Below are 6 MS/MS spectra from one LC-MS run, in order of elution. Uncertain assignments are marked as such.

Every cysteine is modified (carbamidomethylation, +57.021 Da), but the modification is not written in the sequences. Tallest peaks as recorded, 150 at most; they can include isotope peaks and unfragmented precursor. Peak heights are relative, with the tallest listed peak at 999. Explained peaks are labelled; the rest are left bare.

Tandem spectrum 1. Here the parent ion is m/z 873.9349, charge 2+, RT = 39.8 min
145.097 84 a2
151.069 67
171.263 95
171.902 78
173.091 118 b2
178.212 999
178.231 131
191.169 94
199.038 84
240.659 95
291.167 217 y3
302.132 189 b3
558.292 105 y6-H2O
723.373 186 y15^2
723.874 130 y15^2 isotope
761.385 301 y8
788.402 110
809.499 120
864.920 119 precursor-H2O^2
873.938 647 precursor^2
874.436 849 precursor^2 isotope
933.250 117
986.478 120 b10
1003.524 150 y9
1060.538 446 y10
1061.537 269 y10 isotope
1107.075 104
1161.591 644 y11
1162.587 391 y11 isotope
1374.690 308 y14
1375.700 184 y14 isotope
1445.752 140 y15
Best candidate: TAEAGGVTGK[GG]GQDGIGSK (fairly confident)
Modifications: a diglycine remnant of ubiquitin on K10 | Chemical formula: C70H119N23O29 | Explained intensity: 73% | Stretches of unproven order: T1-A2, G5-V7, G11-I15, G16-K18

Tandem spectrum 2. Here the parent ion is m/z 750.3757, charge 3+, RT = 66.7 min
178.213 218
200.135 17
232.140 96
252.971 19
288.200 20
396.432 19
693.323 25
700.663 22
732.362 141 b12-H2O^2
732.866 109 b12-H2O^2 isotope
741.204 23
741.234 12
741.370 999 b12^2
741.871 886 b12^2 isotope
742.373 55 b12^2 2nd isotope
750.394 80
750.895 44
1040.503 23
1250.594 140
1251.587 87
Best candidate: IQYTVYDRAENKGTCKFR (tentative)

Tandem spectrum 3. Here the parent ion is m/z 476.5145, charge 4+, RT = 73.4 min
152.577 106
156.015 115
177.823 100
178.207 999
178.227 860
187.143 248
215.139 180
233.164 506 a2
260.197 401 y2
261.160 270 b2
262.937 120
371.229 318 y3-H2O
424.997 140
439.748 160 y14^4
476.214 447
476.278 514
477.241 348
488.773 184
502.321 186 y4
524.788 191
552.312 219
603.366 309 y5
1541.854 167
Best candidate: FLMK[GG]LSHETVTIELK (fairly confident)
Modifications: a diglycine remnant of ubiquitin on K4 | Chemical formula: C86H143N21O25S | Explained intensity: 30% | Stretches of unproven order: M3-V10, I12-E13, L14-K15

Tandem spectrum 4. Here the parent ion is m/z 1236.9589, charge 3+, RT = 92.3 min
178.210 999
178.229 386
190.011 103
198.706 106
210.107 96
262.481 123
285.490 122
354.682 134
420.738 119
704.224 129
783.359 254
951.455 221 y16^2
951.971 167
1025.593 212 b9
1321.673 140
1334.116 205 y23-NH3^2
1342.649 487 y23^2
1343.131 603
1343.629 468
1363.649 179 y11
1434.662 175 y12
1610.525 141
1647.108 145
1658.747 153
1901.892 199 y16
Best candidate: STLQQLLQLPQGEEEIPEQIANTETTEDVK[GG]GR (tentative)

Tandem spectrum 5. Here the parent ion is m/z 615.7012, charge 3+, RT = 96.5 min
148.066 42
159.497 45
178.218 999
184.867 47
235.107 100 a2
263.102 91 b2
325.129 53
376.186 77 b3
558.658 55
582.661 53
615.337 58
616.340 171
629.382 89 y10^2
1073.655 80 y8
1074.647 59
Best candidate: DFLVIPSPVLVK[GG]LYK (fairly confident); else DFLVIPSPVLVKLYK[GG] (doubtful)
The fragments leave the site open.
Modifications: a diglycine remnant of ubiquitin on K12 | Chemical formula: C90H145N19O22 | Explained intensity: 22% | Stretches of unproven order: D1-F2, V4-I5, P6-S7, P8-K15

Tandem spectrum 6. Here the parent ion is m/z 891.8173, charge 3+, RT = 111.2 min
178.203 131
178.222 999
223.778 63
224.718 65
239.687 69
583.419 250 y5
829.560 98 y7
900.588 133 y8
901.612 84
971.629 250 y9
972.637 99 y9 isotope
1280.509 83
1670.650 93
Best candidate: GICEMELLDGK[GG]QTLAAFVPLLLK (tentative)

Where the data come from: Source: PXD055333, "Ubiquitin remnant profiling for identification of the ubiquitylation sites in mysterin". In terms of species, the sample is from Homo sapiens. Experimental condition: strain: HEK293T; material: cells; genotype: mysterin wild type overexpression; extract: K-ε-GG ubiquitin remnant peptide enrichment. Digestion enzyme: trypsin. The mass spectrometer used was Orbitrap Fusion Lumos, with HCD as the fragmentation method.